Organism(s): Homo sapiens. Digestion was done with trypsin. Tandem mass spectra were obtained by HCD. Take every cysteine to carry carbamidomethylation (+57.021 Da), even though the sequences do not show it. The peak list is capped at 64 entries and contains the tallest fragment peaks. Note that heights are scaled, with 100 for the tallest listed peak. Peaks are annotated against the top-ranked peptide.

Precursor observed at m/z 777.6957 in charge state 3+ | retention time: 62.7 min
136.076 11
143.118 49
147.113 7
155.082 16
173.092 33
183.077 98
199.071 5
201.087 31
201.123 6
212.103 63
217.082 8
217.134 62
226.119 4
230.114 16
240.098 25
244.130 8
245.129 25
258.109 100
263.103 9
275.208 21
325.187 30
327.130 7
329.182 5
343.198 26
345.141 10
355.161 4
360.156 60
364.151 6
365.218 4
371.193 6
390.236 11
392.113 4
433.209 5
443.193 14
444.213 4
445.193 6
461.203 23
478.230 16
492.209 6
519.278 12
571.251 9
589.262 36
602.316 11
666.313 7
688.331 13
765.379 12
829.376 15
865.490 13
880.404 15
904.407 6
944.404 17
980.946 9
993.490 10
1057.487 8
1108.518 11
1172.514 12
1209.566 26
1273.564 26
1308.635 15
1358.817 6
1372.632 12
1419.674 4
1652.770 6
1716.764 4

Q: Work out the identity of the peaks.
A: 147.11 y1 +K; 275.21 y2 +K; 390.24 y3 +D; 519.28 y4 +E; 666.31 y5 +M(+15.99); 829.38 y6 +Y; 944.40 y7 +D; 1057.49 y8 +I; 1172.51 y9 +D; 1273.56 y10 +T; 1372.63 y11 +V; 1716.76 y14 +DTQ; 980.95 y16^2+ +PF; 201.09 b2 +EA; 258.11 b3 +G; 371.19 b4 +I; 602.32 y5-CH4SO; 765.38 y6-CH4SO; 880.40 y7-CH4SO; 993.49 y8-CH4SO; 1108.52 y9-CH4SO; 1209.57 y10-CH4SO; 1308.64 y11-CH4SO; 1652.77 y14-CH4SO; 183.08 b2-H2O; 240.10 b3-H2O; 173.09 a2; 230.11 a3; 343.20 a4; 199.07 DT-H2O internal; 201.12 VT internal; 217.08 DT internal; 217.13 PF-CO internal; 244.13 DK internal; 245.13 PF internal; 263.10 FD internal; 327.13 DTQ-H2O internal; 329.18 TQV internal; 345.14 DTQ internal; 360.16 PFD internal; 364.15 FDT internal; 392.11 M(+15.99)ED internal; 444.21 DTQV internal; 445.19 TDID internal; 461.20 PFDT internal; 492.21 FDTQ internal; 589.26 PFDTQ internal; 688.33 PFDTQV internal; 136.08 immonium Y

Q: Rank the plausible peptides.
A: EAGIPFDTQVTDIDYM(+15.99)EDKK, probability 99%

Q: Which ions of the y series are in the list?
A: y1, y2, y3, y4, y5, y6, y7, y8, y9, y10, y11, y14 and y16.

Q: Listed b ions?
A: b2, b3 and b4.

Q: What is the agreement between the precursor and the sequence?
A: Referenced to the computed m/z of 777.6947, the error is +1.2 ppm.